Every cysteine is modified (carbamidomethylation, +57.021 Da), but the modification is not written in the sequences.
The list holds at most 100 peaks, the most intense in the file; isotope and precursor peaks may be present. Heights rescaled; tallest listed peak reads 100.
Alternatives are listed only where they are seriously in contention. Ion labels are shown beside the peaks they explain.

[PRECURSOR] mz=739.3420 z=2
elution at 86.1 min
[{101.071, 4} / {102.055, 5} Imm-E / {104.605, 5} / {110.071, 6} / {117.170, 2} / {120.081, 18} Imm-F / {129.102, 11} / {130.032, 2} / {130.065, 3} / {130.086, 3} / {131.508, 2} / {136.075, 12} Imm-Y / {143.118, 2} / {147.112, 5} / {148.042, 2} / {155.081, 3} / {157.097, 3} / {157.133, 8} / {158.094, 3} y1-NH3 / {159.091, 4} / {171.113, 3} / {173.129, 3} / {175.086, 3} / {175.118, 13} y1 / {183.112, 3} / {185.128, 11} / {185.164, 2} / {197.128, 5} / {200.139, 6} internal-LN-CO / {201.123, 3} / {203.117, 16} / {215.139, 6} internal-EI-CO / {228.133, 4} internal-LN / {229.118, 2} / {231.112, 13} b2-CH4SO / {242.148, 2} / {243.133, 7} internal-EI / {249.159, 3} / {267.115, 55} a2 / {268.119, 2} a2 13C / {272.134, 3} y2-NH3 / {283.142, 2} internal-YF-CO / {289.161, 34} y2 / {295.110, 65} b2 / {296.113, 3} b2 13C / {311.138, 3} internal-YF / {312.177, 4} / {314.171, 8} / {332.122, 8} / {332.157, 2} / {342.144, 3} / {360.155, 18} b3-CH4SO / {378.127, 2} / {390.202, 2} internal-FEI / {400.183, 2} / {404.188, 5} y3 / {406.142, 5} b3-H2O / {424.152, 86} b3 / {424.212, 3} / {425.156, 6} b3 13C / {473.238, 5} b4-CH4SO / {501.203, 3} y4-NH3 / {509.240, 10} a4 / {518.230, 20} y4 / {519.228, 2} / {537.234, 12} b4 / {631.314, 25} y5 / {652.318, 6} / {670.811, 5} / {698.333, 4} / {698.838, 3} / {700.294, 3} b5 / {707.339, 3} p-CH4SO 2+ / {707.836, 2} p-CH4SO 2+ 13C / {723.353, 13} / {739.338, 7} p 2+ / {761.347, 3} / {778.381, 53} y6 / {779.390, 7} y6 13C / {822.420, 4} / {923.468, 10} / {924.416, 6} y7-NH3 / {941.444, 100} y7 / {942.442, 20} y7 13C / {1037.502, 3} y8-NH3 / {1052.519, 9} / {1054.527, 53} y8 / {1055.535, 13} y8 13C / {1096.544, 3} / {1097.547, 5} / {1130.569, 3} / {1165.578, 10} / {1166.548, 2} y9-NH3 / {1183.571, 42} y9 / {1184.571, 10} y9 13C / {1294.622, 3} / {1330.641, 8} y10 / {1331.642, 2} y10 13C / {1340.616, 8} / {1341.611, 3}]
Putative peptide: M[Oxidation]FEIYFLNDNR
How sure: 0.99
Modified residues: oxidation on M1
Elemental formula: C67H96N16O20S
Bond coverage: 10 of 10
Observed mass: 1476.669 Da
Further peaks fit a co-eluting peptide: ALELETVAGAYWR/2 at m/z 739.88, with b2 185.128, b3 314.171, y5 652.318, y6 723.353, y7 822.420, y8 923.468, y9 1052.519

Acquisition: The sample analysed here came from Marchantia polymorpha. Conditions of this sample: run type: fraction series; material: thallus with rhizoids; pooled conditions: Tak-1, Tak-2, Mpfer-1, Mpmri-1; extract: strong cation exchange fractionation; fraction: SCX fraction 8. Cleaved with trypsin. Precursors were fragmented using HCD; instrument: Q Exactive Plus.